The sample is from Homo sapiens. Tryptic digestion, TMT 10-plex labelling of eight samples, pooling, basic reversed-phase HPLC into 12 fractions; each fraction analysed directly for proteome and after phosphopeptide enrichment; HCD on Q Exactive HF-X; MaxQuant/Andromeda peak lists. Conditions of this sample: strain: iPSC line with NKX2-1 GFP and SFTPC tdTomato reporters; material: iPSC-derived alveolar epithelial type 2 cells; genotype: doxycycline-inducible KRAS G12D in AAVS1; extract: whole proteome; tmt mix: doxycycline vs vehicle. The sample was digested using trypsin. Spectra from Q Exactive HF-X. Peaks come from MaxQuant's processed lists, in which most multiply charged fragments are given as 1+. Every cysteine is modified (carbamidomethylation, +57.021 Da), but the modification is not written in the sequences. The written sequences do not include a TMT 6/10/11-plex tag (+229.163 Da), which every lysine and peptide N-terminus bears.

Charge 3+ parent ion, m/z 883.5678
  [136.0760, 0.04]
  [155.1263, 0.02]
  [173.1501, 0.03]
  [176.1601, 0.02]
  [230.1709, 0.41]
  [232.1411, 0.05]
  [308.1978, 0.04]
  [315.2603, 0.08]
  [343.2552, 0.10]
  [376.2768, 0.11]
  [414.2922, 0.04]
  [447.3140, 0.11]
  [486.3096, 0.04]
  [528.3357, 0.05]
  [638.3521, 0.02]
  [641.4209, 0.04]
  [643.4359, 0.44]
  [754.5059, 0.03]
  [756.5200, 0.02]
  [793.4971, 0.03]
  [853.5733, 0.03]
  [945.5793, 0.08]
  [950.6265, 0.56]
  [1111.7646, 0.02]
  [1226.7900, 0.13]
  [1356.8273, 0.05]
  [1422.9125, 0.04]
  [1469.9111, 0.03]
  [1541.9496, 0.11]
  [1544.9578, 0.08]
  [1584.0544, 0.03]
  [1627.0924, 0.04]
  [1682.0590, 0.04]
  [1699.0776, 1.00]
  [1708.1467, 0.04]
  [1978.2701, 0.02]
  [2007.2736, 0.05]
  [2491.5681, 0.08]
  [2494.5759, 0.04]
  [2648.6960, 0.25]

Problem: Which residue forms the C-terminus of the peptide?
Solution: That is lysine (K).

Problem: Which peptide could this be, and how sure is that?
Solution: IANILKDKDPPIPVAK
Confidence in the match: secure
Runners-up: none in contention

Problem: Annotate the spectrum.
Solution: 376.2768 y1; 447.3140 y2; 643.4359 y4; 756.5200 y5; 853.5733 y6; 950.6265 y7; 1422.9125 y9; 343.2552 b1; 414.2922 b2; 528.3357 b3; 641.4209 b4; 754.5059 b5; 1111.7646 b6; 1226.7900 b7; 1584.0544 b8; 1699.0776 b9; 1682.0590 b9-NH3; 315.2603 a1; 2648.6960 p; 308.1978 internal PPI; 945.5793 internal KDKD; 230.1709 intact tag

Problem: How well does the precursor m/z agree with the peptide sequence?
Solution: Calculated m/z 883.5677 implies an error of +0.1 ppm.